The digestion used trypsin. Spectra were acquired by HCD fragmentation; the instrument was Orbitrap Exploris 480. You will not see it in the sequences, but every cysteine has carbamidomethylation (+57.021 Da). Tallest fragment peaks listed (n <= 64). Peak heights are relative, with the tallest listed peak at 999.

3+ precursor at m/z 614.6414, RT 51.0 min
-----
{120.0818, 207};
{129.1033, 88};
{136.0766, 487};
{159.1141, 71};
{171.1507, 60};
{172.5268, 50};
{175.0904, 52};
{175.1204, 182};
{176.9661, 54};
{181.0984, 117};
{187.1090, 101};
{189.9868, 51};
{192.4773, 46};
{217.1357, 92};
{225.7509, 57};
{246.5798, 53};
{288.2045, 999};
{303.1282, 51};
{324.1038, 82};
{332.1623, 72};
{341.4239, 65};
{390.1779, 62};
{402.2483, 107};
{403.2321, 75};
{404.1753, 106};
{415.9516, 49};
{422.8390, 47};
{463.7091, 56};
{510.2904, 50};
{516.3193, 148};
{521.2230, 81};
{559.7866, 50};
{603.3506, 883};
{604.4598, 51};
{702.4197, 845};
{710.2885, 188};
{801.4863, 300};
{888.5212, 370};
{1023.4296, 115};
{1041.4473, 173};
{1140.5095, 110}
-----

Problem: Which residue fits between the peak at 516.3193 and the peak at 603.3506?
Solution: The match is serine (S): gap 87.0313, residue mass 87.0320.

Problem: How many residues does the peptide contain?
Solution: Residue count: 15.

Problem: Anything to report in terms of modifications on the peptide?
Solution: None to report.

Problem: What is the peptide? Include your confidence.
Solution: YCKEEPFSVVSLDIR
How sure: near certain, 99%

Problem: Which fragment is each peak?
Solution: 288.2045 = y2, 603.3506 = y5, 702.4197 = y6, 136.0766 = imm(Y), 888.5212 = y8, 801.4863 = y7, 120.0818 = imm(F), 710.2885 = b5, 175.1204 = y1, 1041.4473 = b8, 516.3193 = y4, 1023.4296 = b8-18, 1140.5095 = b9, 404.1753 = b6^2+, 187.1090 = internal SV, 324.1038 = b2, 521.2230 = b8^2+, 403.2321 = y3, 332.1623 = internal PFS, 159.1141 = internal SV-28

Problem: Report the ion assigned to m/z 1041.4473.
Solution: At m/z 1041.4473: b8, corresponding to the first 8 residues (YCKEEPFS), charge 1+.

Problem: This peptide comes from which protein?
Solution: ubiquitinyl hydrolase 1 (LOC113492721, A0A7E5VD15), residues 1695 to 1709.

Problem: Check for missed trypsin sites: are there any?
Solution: 1 skipped, after K3.